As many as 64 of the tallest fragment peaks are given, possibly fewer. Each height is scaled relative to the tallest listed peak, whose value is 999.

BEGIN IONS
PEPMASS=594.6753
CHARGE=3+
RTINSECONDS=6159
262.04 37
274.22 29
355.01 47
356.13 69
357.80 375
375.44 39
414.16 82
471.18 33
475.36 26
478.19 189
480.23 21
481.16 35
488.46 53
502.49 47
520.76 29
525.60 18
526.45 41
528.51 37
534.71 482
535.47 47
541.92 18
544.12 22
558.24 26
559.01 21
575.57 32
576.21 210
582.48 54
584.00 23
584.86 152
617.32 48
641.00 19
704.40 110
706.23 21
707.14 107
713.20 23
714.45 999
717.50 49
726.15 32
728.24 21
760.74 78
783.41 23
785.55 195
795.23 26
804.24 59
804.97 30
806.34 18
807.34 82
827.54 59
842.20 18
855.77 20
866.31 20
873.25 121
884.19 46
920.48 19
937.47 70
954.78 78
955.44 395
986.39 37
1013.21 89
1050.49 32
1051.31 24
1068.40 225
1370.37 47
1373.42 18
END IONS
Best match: LVSGGSLNVGALPEIISR, 99%
Precursor mass error: -0.4 ppm | Intensity explained: 65% | Backbone bonds with an ion: 7 of 17 | Precursor neutral mass: 1781.004 Da | Residues whose order the peaks leave open: L1-V2, S3-L7, V9-L12, S17-R18
Ions assigned: y2 (262.04), y6^2 (357.80), b5 or b9^2 (414.16), y4-NH3 (471.18), b11^2 or y9^2 (478.19), y4 (488.46), b12^2 (534.71), y11-H2O^2 or y11-NH3^2 (576.21), y11^2 (584.86), y5 (617.32), b15^2 or y14-H2O^2 (704.40), y6 (714.45), b8 (728.24), y16^2 (785.55), y9 or b11 (955.44), b12 (1068.40)

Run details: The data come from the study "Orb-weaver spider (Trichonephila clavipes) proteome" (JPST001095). Biological source: Trichonephila clavipes. Sample conditions: material: dragline silk. Proteins were subjected to digestion with trypsin. Analysis was carried out on LTQ Orbitrap. Expect fragment mass errors of up to 0.5 m/z.